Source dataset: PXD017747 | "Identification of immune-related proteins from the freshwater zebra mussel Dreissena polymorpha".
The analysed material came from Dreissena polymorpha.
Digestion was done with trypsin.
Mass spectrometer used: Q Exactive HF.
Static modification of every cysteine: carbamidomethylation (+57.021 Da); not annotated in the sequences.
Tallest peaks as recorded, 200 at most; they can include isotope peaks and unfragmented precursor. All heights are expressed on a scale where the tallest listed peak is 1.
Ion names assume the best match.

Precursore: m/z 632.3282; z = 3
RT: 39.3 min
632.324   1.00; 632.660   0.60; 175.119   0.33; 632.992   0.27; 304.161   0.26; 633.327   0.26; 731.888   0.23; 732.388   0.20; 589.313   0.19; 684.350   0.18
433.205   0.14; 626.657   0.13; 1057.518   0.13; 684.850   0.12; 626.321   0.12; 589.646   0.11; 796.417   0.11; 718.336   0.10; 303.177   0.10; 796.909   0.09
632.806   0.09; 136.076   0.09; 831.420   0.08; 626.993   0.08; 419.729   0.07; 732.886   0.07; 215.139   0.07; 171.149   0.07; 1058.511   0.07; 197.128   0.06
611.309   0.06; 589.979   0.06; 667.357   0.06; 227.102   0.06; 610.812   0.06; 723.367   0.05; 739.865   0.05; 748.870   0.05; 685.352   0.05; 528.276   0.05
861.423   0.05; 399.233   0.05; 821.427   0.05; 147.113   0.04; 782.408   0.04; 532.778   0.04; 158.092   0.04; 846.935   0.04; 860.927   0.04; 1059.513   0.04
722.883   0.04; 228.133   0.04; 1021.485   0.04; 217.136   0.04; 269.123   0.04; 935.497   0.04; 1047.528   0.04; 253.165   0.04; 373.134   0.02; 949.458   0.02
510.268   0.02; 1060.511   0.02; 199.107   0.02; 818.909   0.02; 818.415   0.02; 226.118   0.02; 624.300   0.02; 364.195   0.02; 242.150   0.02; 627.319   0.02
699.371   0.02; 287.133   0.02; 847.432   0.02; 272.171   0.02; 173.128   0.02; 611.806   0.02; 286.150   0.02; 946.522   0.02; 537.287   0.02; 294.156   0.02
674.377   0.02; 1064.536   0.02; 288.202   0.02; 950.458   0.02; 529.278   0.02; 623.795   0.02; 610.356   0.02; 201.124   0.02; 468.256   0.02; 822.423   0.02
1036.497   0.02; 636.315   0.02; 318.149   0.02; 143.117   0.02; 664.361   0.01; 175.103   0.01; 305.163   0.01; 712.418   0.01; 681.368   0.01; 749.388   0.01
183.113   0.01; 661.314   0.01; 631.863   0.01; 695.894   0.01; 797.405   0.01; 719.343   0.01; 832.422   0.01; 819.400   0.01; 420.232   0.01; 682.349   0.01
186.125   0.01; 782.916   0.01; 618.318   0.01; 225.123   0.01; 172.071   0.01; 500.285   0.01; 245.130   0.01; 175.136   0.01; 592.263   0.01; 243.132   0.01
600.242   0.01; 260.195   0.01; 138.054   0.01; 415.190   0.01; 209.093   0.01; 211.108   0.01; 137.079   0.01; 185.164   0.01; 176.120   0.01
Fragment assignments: 175.119 -> y1 +R; 304.161 -> y2 +E; 433.205 -> y3 +E; 661.314 -> y5 +LD; 718.336 -> y6 +G; 831.420 -> y7 +L; 1057.518 -> y9 +PE; 684.350 -> y12(2+) +PGR; 748.870 -> y13(2+) +E; 243.132 -> b2 +EL; 399.233 -> b3 +R; 528.276 -> b4 +E; 682.349 -> b6 +PG; 419.729 -> b7(2+) +R; 935.497 -> b8 +P; 468.256 -> b8(2+); 1064.536 -> b9 +E; 532.778 -> b9(2+); 589.313 -> b10(2+) +L; 674.377 -> b12(2+) +GL; 731.888 -> b13(2+) +D; 796.417 -> b14(2+) +E; 860.927 -> b15(2+) +E; 158.092 -> y1-NH3; 286.150 -> y2-H2O; 287.133 -> y2-NH3; 415.190 -> y3-H2O; 739.865 -> y13-H2O(2+); 818.415 -> y14-NH3(2+); 225.123 -> b2-H2O; 510.268 -> b4-H2O; 821.427 -> b7-NH3; 1047.528 -> b9-NH3; 722.883 -> b13-H2O(2+); 723.367 -> b13-NH3(2+); 215.139 -> a2; 500.285 -> a4; 626.321 -> p-H2O(3+); 632.324 -> p(3+); 199.107 -> internal EP-CO; 209.093 -> internal EP-H2O; 227.102 -> internal EP; 305.163 -> y2 iso1; 420.232 -> b7(2+) iso1; 529.278 -> b4 iso1; 626.657 -> p-H2O(3+) iso1; 626.993 -> p-H2O(3+) iso2; 632.660 -> p(3+) iso1; 632.992 -> p(3+) iso2; 633.327 -> p(3+) iso3; 684.850 -> y12(2+) iso1; 685.352 -> y12(2+) iso2; 719.343 -> y6 iso1; 732.388 -> b13(2+) iso1; 732.886 -> b13(2+) iso2; 832.422 -> y7 iso1; 861.423 -> b15(2+) iso1
Putative peptide: ELREPGRPELGLDEER, 99%
Mods: none | Formula: C79H131N25O29 | Monoisotopic mass: 1893.9545 Da | Error: +4.4 ppm | Intensity explained: 74% | Bond coverage: 13 of 15 | Taxon: Dreissena polymorpha